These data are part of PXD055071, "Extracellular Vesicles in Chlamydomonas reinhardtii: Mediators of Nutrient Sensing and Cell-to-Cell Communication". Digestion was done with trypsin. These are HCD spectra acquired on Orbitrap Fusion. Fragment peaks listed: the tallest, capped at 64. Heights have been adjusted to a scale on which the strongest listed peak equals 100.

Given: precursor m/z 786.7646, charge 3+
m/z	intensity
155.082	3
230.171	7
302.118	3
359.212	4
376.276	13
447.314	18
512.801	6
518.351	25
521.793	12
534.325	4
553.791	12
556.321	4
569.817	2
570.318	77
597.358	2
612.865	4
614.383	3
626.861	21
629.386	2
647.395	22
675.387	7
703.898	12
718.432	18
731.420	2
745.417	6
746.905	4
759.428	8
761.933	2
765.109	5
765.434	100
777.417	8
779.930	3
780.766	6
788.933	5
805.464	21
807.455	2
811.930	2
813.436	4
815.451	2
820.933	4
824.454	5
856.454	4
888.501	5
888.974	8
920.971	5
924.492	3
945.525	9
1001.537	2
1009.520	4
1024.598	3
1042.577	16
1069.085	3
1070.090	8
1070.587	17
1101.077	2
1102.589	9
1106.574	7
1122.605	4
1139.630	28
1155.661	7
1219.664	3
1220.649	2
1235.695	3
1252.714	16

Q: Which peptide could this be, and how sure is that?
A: (+229.16)-EVRPALEDLPGM(+15.99)SAEAAK(+229.16)
Confidence: almost certain

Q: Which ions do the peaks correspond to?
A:
ion	m/z
y1	376.276
y2	447.314
y3	518.351
y4	647.395
y5	718.432
y6	805.464
y8	1009.520
y9	1106.574
y9^2	553.791
y10	1219.664
b1	359.212
b3	614.383
b7	1024.598
b7^2	512.801
b8	1139.630
b8^2	570.318
b9	1252.714
b9^2	626.861
b10^2	675.387
b11^2	703.898
b12^2	777.417
b13^2	820.933
b14^2	856.454
b15^2	920.971
y4-H2O	629.386
y7-CH4SO	888.501
y8-CH4SO	945.525
y9-CH4SO	1042.577
y9-CH4SO^2	521.793
y10-CH4SO	1155.661
b3-NH3	597.358
b8-NH3	1122.605
b9-NH3	1235.695
b13-H2O^2	811.930
parent-CH4SO^3	765.434
parent-H2O^3	780.766
internal PG	155.082
internal PGM(+15.99)	302.118
cleaved tag	230.171